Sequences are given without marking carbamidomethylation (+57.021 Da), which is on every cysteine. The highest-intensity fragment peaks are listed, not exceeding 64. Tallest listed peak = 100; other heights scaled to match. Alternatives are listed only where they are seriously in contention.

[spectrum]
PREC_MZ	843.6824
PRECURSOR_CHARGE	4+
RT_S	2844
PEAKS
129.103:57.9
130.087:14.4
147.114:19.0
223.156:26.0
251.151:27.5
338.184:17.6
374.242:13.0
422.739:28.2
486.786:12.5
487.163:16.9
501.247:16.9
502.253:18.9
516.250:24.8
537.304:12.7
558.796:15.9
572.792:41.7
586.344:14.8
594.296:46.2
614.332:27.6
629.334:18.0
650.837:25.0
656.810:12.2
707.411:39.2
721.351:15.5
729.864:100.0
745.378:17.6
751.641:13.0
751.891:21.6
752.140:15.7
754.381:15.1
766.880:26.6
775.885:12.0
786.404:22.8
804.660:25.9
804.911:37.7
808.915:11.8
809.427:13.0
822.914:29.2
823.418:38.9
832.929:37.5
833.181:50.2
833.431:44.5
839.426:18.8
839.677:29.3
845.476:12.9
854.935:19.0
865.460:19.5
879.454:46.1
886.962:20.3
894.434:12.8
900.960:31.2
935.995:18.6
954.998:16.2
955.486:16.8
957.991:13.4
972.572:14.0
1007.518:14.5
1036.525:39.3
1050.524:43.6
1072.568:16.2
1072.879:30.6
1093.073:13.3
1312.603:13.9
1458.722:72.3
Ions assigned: a1 (129.10) | y1-17 (130.09) | y1 (147.11) | int HL-28 (223.16) | int HL (251.15) | int SLH (338.18) | y3 (374.24) | y7^2 (422.74) | y8^2 (486.79) | int PNCD (487.16) | int HLYS (501.25) | y4 (537.30) | b10^2 (594.30) | b11^2 (650.84) | y6 (707.41) | y12-17^2 (721.35) | y12^2 (729.86) | y25^4 (751.64) | y25^4 13C (751.89) | y25^4 13C2 (752.14) | b13-18^2 (766.88) | b13^2 (775.89) | y13^2 (786.40) | y27^4 (804.66) | y27^4 13C (804.91) | b14-18^2 (823.42) | p-17^4 (839.43) | p-17^4 13C (839.68) | y14^2 (854.94) | b15^2 (900.96) | y16^2 (955.00) | y8 (972.57) | y17^2 (1036.53) | b9 (1050.52) | y18^2 (1093.07) | y12 (1458.72)
Peptide: [Carbamyl]-LPDERGPLEHLYSLHIPNCDKHGLYNLK, 0.75

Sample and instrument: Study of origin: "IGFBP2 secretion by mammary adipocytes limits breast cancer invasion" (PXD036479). The specimen is from Homo sapiens. Sample details: material: conditioned medium; extract: GFP-trap immunoprecipitation after DTBP cross-linking. The digestion used trypsin. The instrument in this experiment was Q Exactive HF; ions were fragmented by HCD.